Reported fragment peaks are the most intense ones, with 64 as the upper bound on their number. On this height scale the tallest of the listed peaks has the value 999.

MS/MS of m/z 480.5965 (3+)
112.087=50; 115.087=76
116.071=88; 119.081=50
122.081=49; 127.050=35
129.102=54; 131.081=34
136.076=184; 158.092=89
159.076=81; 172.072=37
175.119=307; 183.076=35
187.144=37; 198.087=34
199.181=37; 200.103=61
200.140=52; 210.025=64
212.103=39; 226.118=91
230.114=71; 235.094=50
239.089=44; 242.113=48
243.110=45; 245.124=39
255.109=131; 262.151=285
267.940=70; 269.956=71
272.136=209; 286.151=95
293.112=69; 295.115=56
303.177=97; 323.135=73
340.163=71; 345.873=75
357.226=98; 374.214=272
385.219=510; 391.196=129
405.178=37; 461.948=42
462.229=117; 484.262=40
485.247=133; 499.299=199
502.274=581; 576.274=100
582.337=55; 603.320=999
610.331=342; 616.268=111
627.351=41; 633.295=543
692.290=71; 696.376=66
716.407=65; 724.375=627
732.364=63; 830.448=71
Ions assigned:
- y1, 175.12
- y2, 303.18
- y3, 374.21
- y4, 502.27
- y5, 603.32
- y6, 716.41
- y7, 830.45
- b2, 272.14
- b3, 385.22
- b5, 610.33
- b6, 724.38
- y1-NH3, 158.09
- y2-NH3, 286.15
- y4-H2O, 484.26
- y4-NH3, 485.25
- b2-NH3, 255.11
- a3, 357.23
- a5, 582.34
- a6, 696.38
- QA internal, 200.10
- TQ-H2O internal, 212.10
- PQ internal, 226.12
- TQ internal, 230.11
- QN internal, 243.11
- PQN internal, 340.16
- immonium R-NH3, 112.09
Plausible peptides:
- DRLPQNLTQAQR, 99%
Modified residues: none; Monoisotopic mass: 1438.7641 Da; Precursor mass error: +2.5 ppm; Matched intensity: 61%; Backbone bonds with an ion: 9 of 11; Protein's organism: Synechococcus elongatus; Order taken from the database: D1-R2, P4-Q5

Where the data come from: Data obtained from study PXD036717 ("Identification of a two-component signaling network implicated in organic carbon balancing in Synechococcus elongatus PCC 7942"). Sample source (organism): Synechococcus elongatus PCC 7942 = FACHB-805. The sample: strain: PCC 7942; material: cells; genotype: sucrose export strain (CscB-SPS); extract: streptavidin-enriched biotinylated proteins; comparison: ManS-APEX2 bait versus parent strain without fusion. The proteins underwent trypsin digestion. The instrument used was Q Exactive. Multiply charged fragments may be listed at their singly charged m/z, since the data were charge-deconvoluted.